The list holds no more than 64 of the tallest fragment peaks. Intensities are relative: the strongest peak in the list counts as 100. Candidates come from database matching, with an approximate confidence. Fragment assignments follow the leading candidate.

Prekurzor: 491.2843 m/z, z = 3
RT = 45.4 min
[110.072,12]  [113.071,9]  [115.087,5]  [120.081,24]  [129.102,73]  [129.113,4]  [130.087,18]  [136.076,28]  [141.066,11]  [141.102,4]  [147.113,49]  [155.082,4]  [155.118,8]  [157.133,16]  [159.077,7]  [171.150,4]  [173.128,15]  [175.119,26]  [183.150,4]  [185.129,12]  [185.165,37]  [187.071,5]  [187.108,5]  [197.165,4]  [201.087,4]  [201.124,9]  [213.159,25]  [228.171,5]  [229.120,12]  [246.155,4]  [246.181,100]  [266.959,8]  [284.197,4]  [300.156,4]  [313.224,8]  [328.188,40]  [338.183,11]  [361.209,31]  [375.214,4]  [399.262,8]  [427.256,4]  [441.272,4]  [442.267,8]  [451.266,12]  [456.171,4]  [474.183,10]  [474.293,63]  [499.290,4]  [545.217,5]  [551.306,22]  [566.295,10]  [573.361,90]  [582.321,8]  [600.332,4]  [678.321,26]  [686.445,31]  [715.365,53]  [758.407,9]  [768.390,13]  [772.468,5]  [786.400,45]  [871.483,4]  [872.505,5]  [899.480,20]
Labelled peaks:
- y2+, 246.18
- y5+, 573.36
- y1-H2O+, 129.10
- y4+, 474.29
- b7+, 715.37
- y1+, 147.11
- b8+, 786.40
- int VLD, 328.19
- int LV-CO, 185.17
- y6+, 686.45
- y3+, 361.21
- int LV, 213.16
- b9+, 899.48
- y1-NH3+, 130.09
- int IA-CO, 157.13
- b8-H2O+, 768.39
- int IA, 185.13
- int LD, 229.12
- int GT-H2O, 141.07
- int LD-CO, 201.12
- a8+, 758.41
- b3+, 313.22
- b6-H2O+, 582.32
- b4+, 442.27
- int GT, 159.08
- y8+, 872.51
- y2-H2O+, 228.17
- int EG, 187.07
- int DAL, 300.16
- b5+, 499.29
- int LVLD, 441.27
- b6+, 600.33
- int AE, 201.09
- int ALV, 284.20
- int VLDV, 427.26
Possible peptides: {"KIAEGTDALVLDVK": 0.99}
Chemical formula: C65H114N16O22
Precursor mass error: +1.2 ppm
Explained intensity: 74%
Bond coverage: 11 of 13
Measured neutral mass: 1470.831 Da
Order taken from the database: K1-A3

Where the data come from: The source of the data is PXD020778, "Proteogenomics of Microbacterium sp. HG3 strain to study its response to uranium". The biological source of the sample is Microbacterium sp. Experimental condition: strain: HG3. Protein digestion was performed with trypsin. The instrument was Q Exactive HF.